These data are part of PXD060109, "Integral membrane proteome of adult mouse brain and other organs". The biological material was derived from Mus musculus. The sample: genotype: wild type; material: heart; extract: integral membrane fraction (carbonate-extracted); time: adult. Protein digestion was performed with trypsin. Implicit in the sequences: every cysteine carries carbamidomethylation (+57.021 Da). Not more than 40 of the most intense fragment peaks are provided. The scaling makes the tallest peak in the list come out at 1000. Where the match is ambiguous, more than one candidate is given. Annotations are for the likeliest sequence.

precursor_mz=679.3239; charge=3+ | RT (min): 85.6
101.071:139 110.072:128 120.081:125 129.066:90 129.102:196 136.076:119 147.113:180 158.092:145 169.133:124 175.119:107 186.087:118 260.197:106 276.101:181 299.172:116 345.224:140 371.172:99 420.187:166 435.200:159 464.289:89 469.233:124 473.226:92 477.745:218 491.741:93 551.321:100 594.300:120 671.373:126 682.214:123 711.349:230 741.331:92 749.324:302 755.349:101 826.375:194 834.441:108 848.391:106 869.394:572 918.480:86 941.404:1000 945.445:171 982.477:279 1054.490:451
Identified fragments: y1 +K = 147.113 | y2 +I = 260.197 | y4 +GF = 464.289 | y5 +S = 551.321 | y6 +C = 711.349 | y7 +D = 826.375 | y8 +N[Deamidated] = 941.404 | y9 +I = 1054.490 | b2 +GA = 129.066 | b3 +M[Oxidation] = 276.101 | b7 = 755.349 | b8 +N = 869.394 | b8++ = 435.200 | b9 +I = 982.477 | b9++ = 491.741 | y1-H2O = 129.102 | b4-H2O = 371.172 | b9-CH4SO = 918.480 | a2 = 101.071 | imm. H = 110.072 | imm. F = 120.081
Putative peptide: GAM[Oxidation]ITHQNIIN[Deamidated]DCSGFIK
Confidence: 0.99
Alternatives: none
Modified residues: oxidation on M3 and deamidation on N11 | Formula: C86H138N24O29S2 | Calculated mass: 2034.9503 Da | Mass error: -0.2 ppm | Explained intensity: 64% | Bond coverage: 12 of 17 | Neutral mass: 2034.950 Da | Order not fixed by the main ion series: G1-A2, I4-Q7, G15-F16